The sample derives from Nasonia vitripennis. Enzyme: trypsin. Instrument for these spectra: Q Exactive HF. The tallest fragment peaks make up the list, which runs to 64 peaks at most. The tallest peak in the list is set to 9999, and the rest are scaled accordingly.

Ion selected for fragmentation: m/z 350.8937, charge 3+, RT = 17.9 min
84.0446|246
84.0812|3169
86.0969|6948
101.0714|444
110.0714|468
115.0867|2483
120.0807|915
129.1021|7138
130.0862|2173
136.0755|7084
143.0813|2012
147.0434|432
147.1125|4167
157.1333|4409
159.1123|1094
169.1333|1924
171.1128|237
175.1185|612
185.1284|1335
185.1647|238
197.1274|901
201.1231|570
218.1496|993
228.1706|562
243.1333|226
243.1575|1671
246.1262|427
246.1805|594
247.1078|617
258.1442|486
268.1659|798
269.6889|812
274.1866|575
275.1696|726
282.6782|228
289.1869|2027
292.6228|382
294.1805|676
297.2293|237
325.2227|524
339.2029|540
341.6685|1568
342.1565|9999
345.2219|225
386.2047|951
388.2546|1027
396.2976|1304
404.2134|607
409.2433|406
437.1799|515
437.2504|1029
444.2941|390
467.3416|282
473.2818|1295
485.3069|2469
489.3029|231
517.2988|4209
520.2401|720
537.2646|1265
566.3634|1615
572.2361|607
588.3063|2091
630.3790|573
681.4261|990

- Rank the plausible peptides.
  AAVKPVPVAAK (99%)

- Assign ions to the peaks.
  147.11 → y1
218.15 → y2
289.19 → y3
388.25 → y4
485.31 → y5
243.16 → y5++
681.43 → y7
143.08 → b2
566.36 → b6
129.10 → y1-H2O
130.09 → y1-NH3
201.12 → y2-NH3
275.17 → b6-NH3++
115.09 → a2
345.22 → precursor-NH3+++
268.17 → int. PVA
294.18 → int. PVP
325.22 → int. VKP
339.20 → int. PVAA
84.08 → immonium K-NH3

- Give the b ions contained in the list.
  b2 and b6.